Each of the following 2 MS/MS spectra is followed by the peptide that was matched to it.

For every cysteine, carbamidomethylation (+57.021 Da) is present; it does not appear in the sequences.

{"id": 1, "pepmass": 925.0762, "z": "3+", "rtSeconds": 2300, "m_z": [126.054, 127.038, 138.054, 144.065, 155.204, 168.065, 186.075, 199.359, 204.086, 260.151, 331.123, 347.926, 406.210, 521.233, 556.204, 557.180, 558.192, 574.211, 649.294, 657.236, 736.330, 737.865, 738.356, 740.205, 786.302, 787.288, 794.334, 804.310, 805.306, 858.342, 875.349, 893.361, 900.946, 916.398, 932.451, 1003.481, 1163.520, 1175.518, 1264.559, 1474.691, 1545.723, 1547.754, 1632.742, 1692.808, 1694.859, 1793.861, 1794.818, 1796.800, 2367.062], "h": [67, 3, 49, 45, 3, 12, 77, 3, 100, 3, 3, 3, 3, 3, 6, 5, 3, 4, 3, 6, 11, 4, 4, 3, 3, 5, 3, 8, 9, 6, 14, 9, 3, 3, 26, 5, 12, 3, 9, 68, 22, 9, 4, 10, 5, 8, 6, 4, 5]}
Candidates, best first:
1) GDDNTATFAPLTCAPVSQDCVK, carrying O-linked sugar of composition HexNAc2 (+406.159 Da) at an undetermined site (confidence 90%)
Measured neutral mass: 2772.207 Da
Annotated peaks: 204.086 is HexNAc, 186.075 is HexNAc-H2O, 1474.691 is y(13), 138.054 is HexNAc fragment, 144.065 is HexNAc fragment, 932.451 is y(8), 1545.723 is y(14), 875.349 is b(9)-18, 168.065 is HexNAc-2H2O, 1163.520 is y(10), 736.330 is y(6), 1692.808 is y(15), 1264.559 is y(11), 893.361 is b(9), 805.306 is b(8)-17, 804.310 is b(8)-18, 1793.861 is y(16), 657.236 is b(7)-18, 556.204 is b(6)-18, 1003.481 is y(9), 2367.062 is Y0, 557.180 is b(6)-17, 574.211 is b(6), 737.865 is y(13)^2, 521.233 is y(4), 331.123 is int. DNT, 649.294 is y(5), 406.210 is y(3)

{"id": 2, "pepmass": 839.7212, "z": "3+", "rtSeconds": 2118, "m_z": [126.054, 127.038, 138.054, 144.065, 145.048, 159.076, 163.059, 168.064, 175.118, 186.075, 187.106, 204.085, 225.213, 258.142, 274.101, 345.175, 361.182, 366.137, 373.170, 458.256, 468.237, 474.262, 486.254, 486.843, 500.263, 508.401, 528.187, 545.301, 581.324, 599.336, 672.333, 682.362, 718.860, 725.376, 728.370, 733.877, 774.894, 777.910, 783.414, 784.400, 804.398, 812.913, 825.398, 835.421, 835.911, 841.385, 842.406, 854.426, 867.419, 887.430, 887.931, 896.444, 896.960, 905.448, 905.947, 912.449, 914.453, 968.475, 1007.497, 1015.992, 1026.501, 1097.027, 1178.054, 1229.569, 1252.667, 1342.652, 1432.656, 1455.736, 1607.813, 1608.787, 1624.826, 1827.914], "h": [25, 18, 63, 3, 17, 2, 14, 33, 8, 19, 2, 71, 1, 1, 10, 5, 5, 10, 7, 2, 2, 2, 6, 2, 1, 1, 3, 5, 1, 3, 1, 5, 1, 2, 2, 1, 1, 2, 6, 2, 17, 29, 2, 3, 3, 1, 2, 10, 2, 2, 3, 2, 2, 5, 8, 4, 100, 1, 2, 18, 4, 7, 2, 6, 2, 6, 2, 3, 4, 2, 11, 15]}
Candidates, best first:
1) SADVLLN[Glycan:HexNAc2Hex3]ETHALADR (confidence 90%)
Error: +1.2 ppm
Bond coverage: 12 of 14
Protein match: Laminin-like protein lam-2 (lam-2, Q18823)
Organism: Caenorhabditis elegans
Measured neutral mass: 2516.142 Da
Annotated peaks: 914.453 is Y1^2, 204.085 is HexNAc, 138.054 is HexNAc fragment, 168.064 is HexNAc-2H2O, 812.913 is Y0^2, 186.075 is HexNAc-H2O, 1015.992 is Y2^2, 1827.914 is Y1, 1624.826 is Y0, 274.101 is b(3), 366.137 is HexHexNAc, 175.118 is y(1), 373.170 is b(4), 1097.027 is Y3^2, 486.254 is b(5), 783.414 is y(7), 345.175 is a(4), 545.301 is y(5), 361.182 is y(3), 682.362 is y(6), 912.449 is y(8), 1026.501 is y(9), 144.065 is HexNAc fragment, 599.336 is b(6), 528.187 is Hex2HexNAc, 474.262 is y(4), 458.256 is a(5), 1178.054 is Y4^2, 159.076 is b(2), 1252.667 is y(11), 468.237 is b(5)-18, 825.398 is b(8)-17, 725.376 is y(13)-17^2, 581.324 is b(6)-18, 733.877 is y(13)^2

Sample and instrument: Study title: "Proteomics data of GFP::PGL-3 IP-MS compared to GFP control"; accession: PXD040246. Species sampled: Caenorhabditis elegans. Digested with trypsin. Setup: Orbitrap Exploris 480, HCD.